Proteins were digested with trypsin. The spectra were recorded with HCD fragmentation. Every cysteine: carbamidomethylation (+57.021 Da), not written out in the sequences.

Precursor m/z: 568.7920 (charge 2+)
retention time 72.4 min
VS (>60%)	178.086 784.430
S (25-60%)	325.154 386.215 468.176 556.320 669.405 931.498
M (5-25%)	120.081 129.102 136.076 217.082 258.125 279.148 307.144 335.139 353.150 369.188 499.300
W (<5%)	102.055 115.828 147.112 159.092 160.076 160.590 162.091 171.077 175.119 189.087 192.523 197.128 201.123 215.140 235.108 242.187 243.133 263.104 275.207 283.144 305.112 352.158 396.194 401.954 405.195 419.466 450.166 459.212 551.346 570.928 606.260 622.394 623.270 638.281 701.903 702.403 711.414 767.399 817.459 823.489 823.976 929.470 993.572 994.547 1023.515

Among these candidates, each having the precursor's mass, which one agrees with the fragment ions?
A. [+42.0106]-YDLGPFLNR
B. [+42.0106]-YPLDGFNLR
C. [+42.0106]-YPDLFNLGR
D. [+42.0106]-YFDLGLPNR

The answer is D. The matched b and y ions number 2 for A, 2 for B, 2 for C and 10 for D.

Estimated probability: 0.99
Marked peaks: imm(F) at 120.081; imm(Y) at 136.076; y1+ at 175.119; a1+ at 178.086; int FD-CO at 235.108; int FD at 263.104; a2+ at 325.154; b2-H2O+ at 335.139; b2+ at 353.150; y3-NH3+ at 369.188; y3+ at 386.215; b3-H2O+ at 450.166; b3+ at 468.176; y4+ at 499.300; y5+ at 556.320; b5+ at 638.281; y6+ at 669.405; y7-NH3+ at 767.399; y7+ at 784.430; y8+ at 931.498